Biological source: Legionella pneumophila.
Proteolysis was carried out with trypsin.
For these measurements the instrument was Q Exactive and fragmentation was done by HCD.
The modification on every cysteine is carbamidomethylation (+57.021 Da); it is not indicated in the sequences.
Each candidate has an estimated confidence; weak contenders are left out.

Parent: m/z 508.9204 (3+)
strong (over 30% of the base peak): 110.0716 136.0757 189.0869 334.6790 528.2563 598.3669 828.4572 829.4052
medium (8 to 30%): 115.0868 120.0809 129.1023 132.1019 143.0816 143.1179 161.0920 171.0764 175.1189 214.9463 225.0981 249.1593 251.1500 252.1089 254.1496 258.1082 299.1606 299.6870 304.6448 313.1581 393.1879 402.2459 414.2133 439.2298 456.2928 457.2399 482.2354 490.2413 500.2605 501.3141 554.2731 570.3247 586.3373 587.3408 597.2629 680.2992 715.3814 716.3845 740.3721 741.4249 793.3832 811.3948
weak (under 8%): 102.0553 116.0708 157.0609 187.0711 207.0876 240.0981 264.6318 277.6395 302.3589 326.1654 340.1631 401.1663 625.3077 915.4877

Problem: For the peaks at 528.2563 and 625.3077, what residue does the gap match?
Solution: Gap 97.0514: proline (P), residue mass 97.0528.

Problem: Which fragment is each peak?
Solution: y1 = 132.1019, y4 = 457.2399, y5 = 570.3247, y8 = 829.4052, b3 = 414.2133, b4 = 528.2563, b4++ = 264.6318, b5 = 625.3077, b5++ = 313.1581, y4-H2O = 439.2298, y8-H2O = 811.3948, y10-H2O++ = 490.2413, b5-NH3++ = 304.6448, b6-NH3++ = 340.1631, a2 = 249.1593, a4 = 500.2605, H immonium = 110.0716, Y immonium = 136.0757

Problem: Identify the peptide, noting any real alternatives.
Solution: YIHNPAGSDIHSTL
Estimated probability: 99%
Lower-ranked matches: -

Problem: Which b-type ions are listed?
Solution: b3, b4 and b5.

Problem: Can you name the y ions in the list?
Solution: y1, y4, y5 and y8.

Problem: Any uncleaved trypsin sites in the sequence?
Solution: No.